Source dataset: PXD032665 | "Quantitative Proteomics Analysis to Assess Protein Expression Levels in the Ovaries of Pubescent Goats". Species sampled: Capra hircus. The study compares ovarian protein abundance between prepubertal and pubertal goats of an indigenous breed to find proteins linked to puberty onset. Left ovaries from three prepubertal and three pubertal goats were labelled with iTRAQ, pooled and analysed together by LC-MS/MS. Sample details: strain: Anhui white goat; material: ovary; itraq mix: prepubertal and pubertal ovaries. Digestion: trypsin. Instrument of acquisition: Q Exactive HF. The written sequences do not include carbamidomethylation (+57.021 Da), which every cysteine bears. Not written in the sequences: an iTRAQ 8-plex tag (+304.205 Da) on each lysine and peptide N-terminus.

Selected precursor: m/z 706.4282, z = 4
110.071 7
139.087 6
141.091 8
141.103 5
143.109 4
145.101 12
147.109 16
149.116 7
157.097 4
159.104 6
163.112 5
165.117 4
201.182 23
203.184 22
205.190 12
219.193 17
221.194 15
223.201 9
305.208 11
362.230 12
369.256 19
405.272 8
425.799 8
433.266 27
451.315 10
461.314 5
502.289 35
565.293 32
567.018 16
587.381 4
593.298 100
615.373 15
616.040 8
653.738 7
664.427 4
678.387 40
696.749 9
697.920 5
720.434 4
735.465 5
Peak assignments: tag ion at 305.208 | b1(2+) at 369.256 | b2(2+) at 425.799 | y1 at 451.315 | b3(2+) at 461.314 | b7(3+) at 567.018 | b8(3+) at 616.040 | b9(3+) at 653.738 | y3 at 664.427 | b10(3+) at 696.749 | b11(3+) at 720.434 | y4 at 735.465
Possible sequences: {"KIATEKDFLEAVNK": "99%"}
Chemical formula: C100[13C]28H216N30[15N]4O35 | Calculated monoisotopic mass: 2821.6988 Da | Precursor error: -5.4 ppm | Explained intensity: 19% | Bonds covered: 9 of 13 | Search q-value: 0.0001 | From protein: 26S proteasome regulatory subunit 7 (PSMC2, A0A452ER37) | Location: 402-415 | Protein's organism: Capra hircus | Neutral mass: 2821.684 Da